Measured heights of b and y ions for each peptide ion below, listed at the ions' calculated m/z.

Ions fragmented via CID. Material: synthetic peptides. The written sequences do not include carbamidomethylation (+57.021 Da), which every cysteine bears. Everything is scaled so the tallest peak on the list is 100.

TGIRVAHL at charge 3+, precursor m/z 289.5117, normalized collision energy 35
132.10 3 y1
159.08 5 b2
214.63 1 b4²⁺
269.16 2 y2
272.16 6 b3
298.19 4 y5²⁺
354.73 40 y6²⁺
368.22 38 b7²⁺
383.24 100 y7²⁺

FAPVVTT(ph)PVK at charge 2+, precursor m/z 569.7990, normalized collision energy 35
219.11 1 b2
343.23 1 y3
412.22 6 y7²⁺
460.75 100 y8²⁺
514.30 2 b5
524.25 1 y4
625.30 2 y5
724.36 2 y6
920.49 6 y8

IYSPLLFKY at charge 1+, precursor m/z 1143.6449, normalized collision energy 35
457.24 12 y3
461.24 11 b4
570.33 21 y4
574.32 42 b5
683.41 3 y5
687.41 49 b6
780.47 100 y6
834.48 81 b7
867.50 43 y7
962.57 65 b8
1030.56 8 y8

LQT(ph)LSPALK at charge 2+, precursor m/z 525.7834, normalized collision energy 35
242.15 38 b2
260.20 3 y2
331.23 2 y3
423.16 28 b3
428.29 45 y4
469.24 17 y8²⁺
515.32 100 y5
536.25 3 b4
623.28 11 b5
628.40 49 y6
791.37 6 b7
809.42 47 y7
904.45 3 b8

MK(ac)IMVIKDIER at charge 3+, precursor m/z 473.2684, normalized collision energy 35
175.12 2 y1
302.15 15 b2
304.16 2 y2
330.69 7 y5²⁺
387.23 5 y6²⁺
415.24 6 b3
417.25 8 y3
436.76 8 y7²⁺
501.28 4 b8²⁺
502.28 17 y8²⁺
532.27 26 y4
546.28 3 b4
558.83 100 y9²⁺
643.88 63 y10²⁺
645.35 12 b5
660.37 12 y5
758.43 5 b6
773.45 4 y6
872.52 3 y7

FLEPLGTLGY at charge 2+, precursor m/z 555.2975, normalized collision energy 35
182.08 12 y1
239.10 9 y2
261.16 21 b2
352.19 16 y3
390.20 64 b3
453.23 34 y4
487.26 6 b4
510.26 34 y5
600.34 42 b5
623.34 4 y6
657.36 38 b6
720.39 100 y7
758.41 22 b7
871.49 17 b8
928.51 18 b9

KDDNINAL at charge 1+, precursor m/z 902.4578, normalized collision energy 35
317.18 4 y3
359.16 10 b3
430.27 7 y4
473.20 8 b4
544.31 7 y5
586.28 63 b5
659.34 2 y6
700.33 31 b6
771.36 100 b7
774.36 3 y7